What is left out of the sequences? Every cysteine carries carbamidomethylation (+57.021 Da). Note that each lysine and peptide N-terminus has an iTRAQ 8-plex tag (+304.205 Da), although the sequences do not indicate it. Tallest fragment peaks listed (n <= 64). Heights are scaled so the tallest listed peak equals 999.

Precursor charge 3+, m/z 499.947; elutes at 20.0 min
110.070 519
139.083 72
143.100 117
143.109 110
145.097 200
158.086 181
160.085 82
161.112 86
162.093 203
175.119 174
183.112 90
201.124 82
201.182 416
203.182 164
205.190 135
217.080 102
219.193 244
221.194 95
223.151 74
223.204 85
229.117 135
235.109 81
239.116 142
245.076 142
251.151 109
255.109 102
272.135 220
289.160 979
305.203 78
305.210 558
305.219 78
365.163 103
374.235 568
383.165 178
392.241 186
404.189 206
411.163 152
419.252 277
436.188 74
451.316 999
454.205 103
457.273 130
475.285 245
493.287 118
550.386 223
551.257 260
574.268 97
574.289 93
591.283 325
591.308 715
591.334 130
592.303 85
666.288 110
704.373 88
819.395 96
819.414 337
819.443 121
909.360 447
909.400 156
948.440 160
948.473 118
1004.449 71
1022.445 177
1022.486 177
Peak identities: 451.316 [y(1)] | 550.386 [y(2)] | 419.252 [b(1)] | 591.308 [b(3)] | 819.414 [b(5)] | 948.473 [b(6)] | 574.268 [b(3)-NH3] | 305.210 [intact tag]
Potential peptides:
1) NGDLDEVK 98%
Mods: only the fixed ones | Calculated monoisotopic mass: 1496.8296 Da | Explained intensity: 25% | Backbone bonds with an ion: 5 of 7 | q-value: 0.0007 | Protein match: Myotrophin (MTPN, A0ABI7WJ49) | Position in protein: 94-101 | Precursor neutral mass: 1496.819 Da | Order taken from the database: G2-D3, L4-D5

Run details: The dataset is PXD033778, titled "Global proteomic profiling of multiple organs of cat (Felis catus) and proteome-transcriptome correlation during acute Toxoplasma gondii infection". This one is from Felis catus. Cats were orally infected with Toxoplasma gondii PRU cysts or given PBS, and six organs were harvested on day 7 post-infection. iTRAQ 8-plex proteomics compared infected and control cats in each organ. Sample conditions: time: 7 days post-infection. The peptides come from proteins digested with trypsin. MS instrument: TripleTOF 5600.